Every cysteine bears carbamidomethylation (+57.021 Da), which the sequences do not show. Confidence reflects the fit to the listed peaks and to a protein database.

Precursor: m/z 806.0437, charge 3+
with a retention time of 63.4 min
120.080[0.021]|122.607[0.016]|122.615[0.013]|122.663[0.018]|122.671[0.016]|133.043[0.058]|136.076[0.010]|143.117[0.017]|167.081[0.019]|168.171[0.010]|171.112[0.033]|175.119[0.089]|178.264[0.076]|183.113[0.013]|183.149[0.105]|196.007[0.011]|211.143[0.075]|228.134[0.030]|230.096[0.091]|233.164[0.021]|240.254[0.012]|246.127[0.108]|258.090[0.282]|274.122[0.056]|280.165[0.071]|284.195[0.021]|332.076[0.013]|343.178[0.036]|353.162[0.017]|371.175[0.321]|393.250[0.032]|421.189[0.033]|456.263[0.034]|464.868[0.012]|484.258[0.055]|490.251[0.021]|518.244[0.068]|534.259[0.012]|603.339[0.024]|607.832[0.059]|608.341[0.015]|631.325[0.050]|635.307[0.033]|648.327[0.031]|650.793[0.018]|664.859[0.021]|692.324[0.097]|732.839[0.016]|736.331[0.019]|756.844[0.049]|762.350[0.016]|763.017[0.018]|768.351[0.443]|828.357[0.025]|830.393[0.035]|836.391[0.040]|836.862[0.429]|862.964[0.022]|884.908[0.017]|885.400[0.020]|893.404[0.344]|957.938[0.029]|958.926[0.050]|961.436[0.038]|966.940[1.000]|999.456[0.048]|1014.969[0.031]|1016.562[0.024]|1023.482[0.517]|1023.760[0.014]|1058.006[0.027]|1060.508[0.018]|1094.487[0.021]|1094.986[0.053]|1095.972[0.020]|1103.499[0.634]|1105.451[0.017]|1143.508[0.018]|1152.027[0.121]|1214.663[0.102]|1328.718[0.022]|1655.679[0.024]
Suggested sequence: LPCIFICENNRYGMGTSVER (confidence 0.99)
PTMs: only the fixed ones
Calculated monoisotopic mass: 2415.1134 Da
Precursor error: -1.7 ppm
Share of listed intensity explained: 84%
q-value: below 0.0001
Source protein: Pyruvate dehydrogenase E1 component subunit alpha, somatic form, mitochondrial (Pdha1, P35486)
Precursor neutral mass: 2415.109 Da
Peak labels: 120.080 Imm-F | 133.043 Imm-C(cam) | 136.076 Imm-Y | 175.119 y1 | 183.149 a2 | 211.143 b2 | 230.096 internal-PC-CO | 246.127 internal-CI-CO | 258.090 internal-PC | 274.122 internal-CI | 343.178 a3 | 353.162 b3-H2O | 371.175 b3 | 421.189 internal-CIF | 456.263 a4 | 484.258 b4 | 518.244 internal-PCIF | 631.325 b5 | 635.307 y11++ | 648.327 y6 | 692.324 y12++ | 756.844 y13++ | 762.350 y7-NH3 | 768.351 y19+++ | 828.357 y14-NH3++ | 836.391 y8 | 836.862 y14++ | 884.908 b14++ | 893.404 y15++ | 957.938 y16-H2O++ | 966.940 y16++ | 999.456 y9 | 1014.969 y17-NH3++ | 1023.482 y17++ | 1094.487 y18-H2O++ | 1094.986 y18-NH3++ | 1103.499 y18++ | 1143.508 y19-NH3++ | 1152.027 y19++ | 1655.679 y14-NH3

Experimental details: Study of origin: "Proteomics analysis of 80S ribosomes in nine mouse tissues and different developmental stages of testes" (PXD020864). Origin (species): Mus musculus. enzyme=trypsin. Data were collected with HCD fragmentation on Orbitrap Fusion Lumos.